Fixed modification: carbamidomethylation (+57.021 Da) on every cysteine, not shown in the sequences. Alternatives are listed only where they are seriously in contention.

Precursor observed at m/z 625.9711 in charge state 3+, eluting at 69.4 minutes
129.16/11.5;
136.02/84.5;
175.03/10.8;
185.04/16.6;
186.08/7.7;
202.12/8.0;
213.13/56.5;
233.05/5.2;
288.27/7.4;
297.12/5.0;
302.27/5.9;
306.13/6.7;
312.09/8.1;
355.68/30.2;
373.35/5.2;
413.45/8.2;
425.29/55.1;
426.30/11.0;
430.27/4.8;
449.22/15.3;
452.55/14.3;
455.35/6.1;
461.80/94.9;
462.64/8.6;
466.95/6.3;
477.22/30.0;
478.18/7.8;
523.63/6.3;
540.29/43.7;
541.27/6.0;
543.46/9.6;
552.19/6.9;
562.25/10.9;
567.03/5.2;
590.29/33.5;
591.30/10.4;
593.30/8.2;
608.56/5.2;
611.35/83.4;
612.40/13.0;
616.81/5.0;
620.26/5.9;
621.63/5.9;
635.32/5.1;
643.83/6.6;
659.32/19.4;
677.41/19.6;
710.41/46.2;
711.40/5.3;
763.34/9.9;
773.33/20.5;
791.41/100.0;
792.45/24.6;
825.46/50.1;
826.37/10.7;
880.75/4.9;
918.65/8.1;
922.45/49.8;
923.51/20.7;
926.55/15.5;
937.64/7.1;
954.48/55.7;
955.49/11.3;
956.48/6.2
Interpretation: [Gln->pyro-Glu]-QLDHLSNYPDVADHLR
P(correct): 99%
Modifications: cyclisation to pyroglutamate on the N-terminus
Theoretical neutral mass: 1874.8911 Da
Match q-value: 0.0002
Precursor neutral mass: 1874.891 Da
Fragment ions:
129.16/11.5 "?";
136.02/84.5 "Imm-Y";
175.03/10.8 "y1";
185.04/16.6 "?";
186.08/7.7 "?";
202.12/8.0 "?";
213.13/56.5 "y3++";
233.05/5.2 "?";
288.27/7.4 "y2";
297.12/5.0 "?";
302.27/5.9 "?";
306.13/6.7 "y5++";
312.09/8.1 "a3";
355.68/30.2 "y6++";
373.35/5.2 "?";
413.45/8.2 "y7++";
425.29/55.1 "y3";
426.30/11.0 "y3 M+1";
430.27/4.8 "?";
449.22/15.3 "a4";
452.55/14.3 "?";
455.35/6.1 "?";
461.80/94.9 "y8++";
462.64/8.6 "?";
466.95/6.3 "?";
477.22/30.0 "b4";
478.18/7.8 "b4 M+1";
523.63/6.3 "?";
540.29/43.7 "y4";
541.27/6.0 "y4 M+1";
543.46/9.6 "y9++";
552.19/6.9 "?";
562.25/10.9 "?";
567.03/5.2 "?";
590.29/33.5 "b5";
591.30/10.4 "b5 M+1";
593.30/8.2 "y5-H2O";
608.56/5.2 "?";
611.35/83.4 "y5";
612.40/13.0 "y5 M+1";
616.81/5.0 "?";
620.26/5.9 "?";
621.63/5.9 "?";
635.32/5.1 "?";
643.83/6.6 "y11++";
659.32/19.4 "b6-H2O";
677.41/19.6 "b6";
710.41/46.2 "y6";
711.40/5.3 "y6 M+1";
763.34/9.9 "?";
773.33/20.5 "b7-H2O";
791.41/100.0 "b7";
792.45/24.6 "b7 M+1";
825.46/50.1 "y7";
826.37/10.7 "?";
880.75/4.9 "?";
918.65/8.1 "?";
922.45/49.8 "y8";
923.51/20.7 "y8 M+1";
926.55/15.5 "?";
937.64/7.1 "?";
954.48/55.7 "b8";
955.49/11.3 "b8 M+1";
956.48/6.2 "?"

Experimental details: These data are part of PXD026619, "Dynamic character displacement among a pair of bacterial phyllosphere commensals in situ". Species listed for the study: Rhizobium sp. Leaf68 and Sphingomonas sp. Leaf257. The sample was digested using trypsin. Fragment spectra were generated by HCD and measured on Orbitrap Fusion. Fragments were measured at unit resolution, so match them within 0.5 m/z.